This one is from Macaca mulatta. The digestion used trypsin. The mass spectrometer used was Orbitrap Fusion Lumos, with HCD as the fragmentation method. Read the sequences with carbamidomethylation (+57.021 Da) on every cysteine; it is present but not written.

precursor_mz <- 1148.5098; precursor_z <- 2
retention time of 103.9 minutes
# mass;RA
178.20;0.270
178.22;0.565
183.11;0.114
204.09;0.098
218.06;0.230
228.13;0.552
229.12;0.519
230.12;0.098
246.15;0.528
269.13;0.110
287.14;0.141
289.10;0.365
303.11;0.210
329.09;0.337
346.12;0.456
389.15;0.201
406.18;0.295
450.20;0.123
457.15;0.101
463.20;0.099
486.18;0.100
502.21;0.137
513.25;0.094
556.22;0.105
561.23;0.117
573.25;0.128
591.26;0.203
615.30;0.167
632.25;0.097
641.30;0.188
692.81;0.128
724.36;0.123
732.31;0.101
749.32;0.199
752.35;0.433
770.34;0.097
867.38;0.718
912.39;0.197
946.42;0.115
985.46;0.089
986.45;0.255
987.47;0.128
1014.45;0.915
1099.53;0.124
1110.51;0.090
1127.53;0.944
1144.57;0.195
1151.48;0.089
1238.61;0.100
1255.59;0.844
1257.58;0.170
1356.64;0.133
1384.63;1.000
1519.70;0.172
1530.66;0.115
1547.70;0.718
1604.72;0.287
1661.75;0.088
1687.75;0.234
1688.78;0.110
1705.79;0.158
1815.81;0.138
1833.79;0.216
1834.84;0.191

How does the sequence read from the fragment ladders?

A precursor at m/z 1148.5098 with charge 2+ means a neutral mass of 2295.005 Da.

Here is the y series, read from the C-terminus and starting from water plus a proton (19.018):
y2 246.15: +227.13 = a gap that fits A + R, or L/I + N, or Q + V (order open)
y3 406.18: +160.03 = C(+57.02)
y4 463.20: +57.02 = G
y5 591.26: +128.06 = Q
y7 749.32: +158.06 = a gap that fits A + S, or G + T (order open)
y8 912.39: +163.07 = Y
What remains between the final y ion and the whole peptide (MH+)? 1383.62 = residues not identified by this step

Here is the b series, read from the N-terminus and starting from a proton (1.007):
b? 303.11: +302.10 = residues not identified by this step
b? 502.21: +199.10 = a gap that fits A + Q (order open)
b? 615.30: +113.09 = L/I
b? 752.35: +137.05 = H
b? 867.38: +115.03 = D
b? 1014.45: +147.07 = F
b? 1127.53: +113.08 = L/I
b? 1255.59: +128.06 = Q
b? 1384.63: +129.04 = E
b? 1547.70: +163.07 = Y
b? 1604.72: +57.02 = G
b? 1705.79: +101.07 = T

Putting the steps together: <gap 302.10><gap 199.10>LHDFLQEYGTQGC<gap 227.13>. This is not a full sequence. L is written for L/I.

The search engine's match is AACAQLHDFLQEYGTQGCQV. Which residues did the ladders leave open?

The gap of 302.10 is AAC[Carbamidomethyl], calculated 302.105.
The gap of 199.10 is AQ, calculated 199.096.
The gap of 227.13 is QV, calculated 227.127.
Peptide mass: 2295.005 Da (calculated).

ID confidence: confident
Marked peaks:
m/z 218.06: int(GC)
m/z 228.13: y2-H2O
m/z 229.12: y2-NH3
m/z 230.12: int(TQ)
m/z 246.15: y2
m/z 269.13: int(GTQ-H2O)
m/z 287.14: int(GTQ)
m/z 289.10: int(CQ)
m/z 303.11: b3
m/z 346.12: int(QGC)
m/z 389.15: y3-NH3
m/z 406.18: y3
m/z 450.20: int(YGTQ)
m/z 463.20: y4
m/z 502.21: b5
m/z 513.25: int(LHDF)
m/z 591.26: y5
m/z 615.30: b6
m/z 692.81: b12++
m/z 724.36: a7
m/z 732.31: y7-NH3
m/z 749.32: y7
m/z 752.35: b7
m/z 867.38: b8
m/z 912.39: y8
m/z 986.45: a9
m/z 1014.45: b9
m/z 1110.51: b10-NH3
m/z 1127.53: b10
m/z 1151.48: y10-H2O
m/z 1255.59: b11
m/z 1356.64: a12
m/z 1384.63: b12
m/z 1519.70: a13
m/z 1530.66: b13-NH3
m/z 1547.70: b13
m/z 1604.72: b14
m/z 1687.75: b15-H2O
m/z 1705.79: b15
m/z 1815.81: b16-H2O